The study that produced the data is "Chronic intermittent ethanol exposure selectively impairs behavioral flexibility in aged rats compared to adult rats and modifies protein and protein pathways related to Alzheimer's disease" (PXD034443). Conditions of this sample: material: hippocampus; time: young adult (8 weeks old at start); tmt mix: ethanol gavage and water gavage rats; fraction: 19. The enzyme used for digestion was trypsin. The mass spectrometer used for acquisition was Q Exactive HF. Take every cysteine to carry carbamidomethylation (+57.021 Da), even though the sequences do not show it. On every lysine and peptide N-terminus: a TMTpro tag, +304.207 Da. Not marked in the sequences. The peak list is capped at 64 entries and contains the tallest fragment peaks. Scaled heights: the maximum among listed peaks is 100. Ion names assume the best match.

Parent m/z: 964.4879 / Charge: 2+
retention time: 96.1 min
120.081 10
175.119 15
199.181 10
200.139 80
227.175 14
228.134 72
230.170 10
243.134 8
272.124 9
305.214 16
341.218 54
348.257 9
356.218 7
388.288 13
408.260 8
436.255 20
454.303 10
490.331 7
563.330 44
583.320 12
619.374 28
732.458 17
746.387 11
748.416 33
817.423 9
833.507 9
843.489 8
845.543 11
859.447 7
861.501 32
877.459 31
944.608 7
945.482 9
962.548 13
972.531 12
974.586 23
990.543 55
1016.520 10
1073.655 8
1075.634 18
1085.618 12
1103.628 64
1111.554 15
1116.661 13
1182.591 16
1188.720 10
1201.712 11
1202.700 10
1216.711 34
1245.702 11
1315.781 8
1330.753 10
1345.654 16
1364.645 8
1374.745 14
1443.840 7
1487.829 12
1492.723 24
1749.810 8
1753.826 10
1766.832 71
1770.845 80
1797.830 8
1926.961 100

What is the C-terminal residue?
That is arginine (R).

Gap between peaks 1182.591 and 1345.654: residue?
The difference is 163.063, which corresponds to tyrosine (Y), residue mass 163.063.

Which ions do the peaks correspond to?
175.119 y1, 563.330 y4, 1111.554 y10, 1182.591 y11, 1345.654 y12, 1492.723 y13, 436.255 b1, 583.320 b2, 746.387 b3, 817.423 b4, 945.482 b6, 1016.520 b7, 408.260 a1, 120.081 immonium F, 305.214 intact tag

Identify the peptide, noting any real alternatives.
MFYAGAAFSDFLQR
Confidence: 99%

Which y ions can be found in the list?
y1, y4, y10, y11, y12 and y13.